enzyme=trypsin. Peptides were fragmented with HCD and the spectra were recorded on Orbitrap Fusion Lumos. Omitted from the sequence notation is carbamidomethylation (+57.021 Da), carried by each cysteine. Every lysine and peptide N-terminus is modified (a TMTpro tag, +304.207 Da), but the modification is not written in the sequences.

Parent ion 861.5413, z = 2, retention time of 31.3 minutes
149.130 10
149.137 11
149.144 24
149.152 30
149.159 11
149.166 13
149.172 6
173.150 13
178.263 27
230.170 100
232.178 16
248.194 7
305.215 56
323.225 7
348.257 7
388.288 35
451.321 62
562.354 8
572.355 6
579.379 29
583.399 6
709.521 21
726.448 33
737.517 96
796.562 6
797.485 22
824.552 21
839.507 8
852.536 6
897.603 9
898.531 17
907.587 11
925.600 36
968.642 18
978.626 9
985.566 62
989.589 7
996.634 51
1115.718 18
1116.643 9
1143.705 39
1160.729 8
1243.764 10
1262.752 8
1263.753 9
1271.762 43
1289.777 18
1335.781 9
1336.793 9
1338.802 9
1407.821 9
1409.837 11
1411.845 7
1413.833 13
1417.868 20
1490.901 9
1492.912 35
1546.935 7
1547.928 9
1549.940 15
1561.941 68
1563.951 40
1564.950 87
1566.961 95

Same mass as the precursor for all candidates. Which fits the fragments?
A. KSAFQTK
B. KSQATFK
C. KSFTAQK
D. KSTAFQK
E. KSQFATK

The answer is D. Matched b and y ions per candidate: 6 for A, 6 for B, 9 for C, 13 for D and 6 for E.

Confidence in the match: very strong, 99%
Fragment assignments: 305.215 is cleaved tag | 451.321 is y1+ | 562.354 is y2-NH3+ | 572.355 is b5++ | 579.379 is y2+ | 709.521 is a1+ | 726.448 is y3+ | 737.517 is b1+ | 796.562 is a2+ | 797.485 is y4+ | 824.552 is b2+ | 852.536 is parent-H2O++ | 897.603 is a3+ | 898.531 is y5+ | 907.587 is b3-H2O+ | 925.600 is b3+ | 968.642 is a4+ | 978.626 is b4-H2O+ | 985.566 is y6+ | 996.634 is b4+ | 1143.705 is b5+ | 1243.764 is a6+ | 1271.762 is b6+